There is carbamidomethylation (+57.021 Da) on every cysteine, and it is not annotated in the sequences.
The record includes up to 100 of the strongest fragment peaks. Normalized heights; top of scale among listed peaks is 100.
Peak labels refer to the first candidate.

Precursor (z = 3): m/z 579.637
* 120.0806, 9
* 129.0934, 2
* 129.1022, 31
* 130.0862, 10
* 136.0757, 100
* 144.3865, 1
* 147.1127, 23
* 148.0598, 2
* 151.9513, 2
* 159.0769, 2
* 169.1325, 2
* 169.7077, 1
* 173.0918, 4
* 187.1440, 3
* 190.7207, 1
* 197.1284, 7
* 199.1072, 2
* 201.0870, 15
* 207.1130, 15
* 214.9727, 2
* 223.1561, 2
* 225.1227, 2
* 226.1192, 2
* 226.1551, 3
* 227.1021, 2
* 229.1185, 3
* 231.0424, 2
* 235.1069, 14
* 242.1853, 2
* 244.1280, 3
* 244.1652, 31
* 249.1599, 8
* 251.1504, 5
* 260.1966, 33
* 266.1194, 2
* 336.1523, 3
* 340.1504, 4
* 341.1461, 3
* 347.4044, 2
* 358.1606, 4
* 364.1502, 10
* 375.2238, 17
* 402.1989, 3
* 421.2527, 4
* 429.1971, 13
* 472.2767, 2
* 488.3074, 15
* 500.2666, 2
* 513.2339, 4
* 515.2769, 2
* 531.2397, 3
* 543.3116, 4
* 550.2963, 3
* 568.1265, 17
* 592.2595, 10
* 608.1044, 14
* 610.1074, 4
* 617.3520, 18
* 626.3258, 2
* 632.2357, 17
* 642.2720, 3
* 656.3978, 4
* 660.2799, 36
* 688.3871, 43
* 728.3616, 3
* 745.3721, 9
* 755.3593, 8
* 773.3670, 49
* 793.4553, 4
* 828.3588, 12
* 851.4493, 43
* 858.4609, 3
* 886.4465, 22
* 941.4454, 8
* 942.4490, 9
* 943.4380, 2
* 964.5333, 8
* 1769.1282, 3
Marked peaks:
147.1127	y1
260.1966	y2
375.2238	y3
488.3074	y4
617.3520	y5
688.3871	y6
851.4493	y7
964.5333	y8
159.0769	b2
402.1989	b4
531.2397	b5
660.2799	b6
773.3670	b7
886.4465	b8
129.1022	y1-18
130.0862	y1-17
242.1853	y2-18
513.2339	b5-18
642.2720	b6-18
755.3593	b7-18
745.3721	a7
858.4609	a8
173.0918	internal-AE-28
201.0870	internal-AE
207.1130	internal-YA-28
229.1185	internal-ID
235.1069	internal-YA
244.1280	internal-DK
340.1504	internal-EID-18
358.1606	internal-EID
364.1502	internal-YAE
429.1971	internal-AEID
136.0757	imm(Y)
Peptide call: ASDKEEILYAEIDLK
Posterior probability: 0.99
Not ruled out: nothing close
Theoretical neutral mass: 1735.8880 Da
Explained intensity: 72%
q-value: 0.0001
Protein match: Carbon-nitrogen hydrolase (AA977_03530, A0A1A9HCF8)
Precursor neutral mass: 1735.889 Da
Stretches of unproven order: A1-S2, D3-K4

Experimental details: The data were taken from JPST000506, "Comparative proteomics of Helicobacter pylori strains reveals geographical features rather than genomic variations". Sample conditions: organism: Helicobacter pylori. Protein cleavage by trypsin.